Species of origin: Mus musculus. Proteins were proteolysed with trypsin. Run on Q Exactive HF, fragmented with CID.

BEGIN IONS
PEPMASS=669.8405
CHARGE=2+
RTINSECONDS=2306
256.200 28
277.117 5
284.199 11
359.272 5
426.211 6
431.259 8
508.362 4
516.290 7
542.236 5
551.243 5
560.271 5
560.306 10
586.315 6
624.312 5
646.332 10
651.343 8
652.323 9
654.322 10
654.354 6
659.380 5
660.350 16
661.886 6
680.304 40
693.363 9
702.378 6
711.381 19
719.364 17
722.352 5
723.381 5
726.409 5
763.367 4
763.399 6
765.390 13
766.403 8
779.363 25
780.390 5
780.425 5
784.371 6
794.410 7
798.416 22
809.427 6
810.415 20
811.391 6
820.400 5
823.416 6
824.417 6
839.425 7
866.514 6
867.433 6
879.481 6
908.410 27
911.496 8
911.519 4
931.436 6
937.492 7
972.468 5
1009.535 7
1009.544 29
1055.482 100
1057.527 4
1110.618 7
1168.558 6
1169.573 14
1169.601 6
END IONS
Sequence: [Carbamidomethyl]-ILFEVFDENR, moderate, 70%; or [Carbamidomethyl]-LLFEVFDENR, very low, 15%
Annotated peaks under the best match:
* 1055.482 = y8
* 680.304 = y5
* 256.200 = a2
* 908.410 = y7
* 779.363 = y6
* 284.199 = b2
* 560.306 = b4
* 431.259 = b3
* 1168.558 = y9
* 659.380 = b5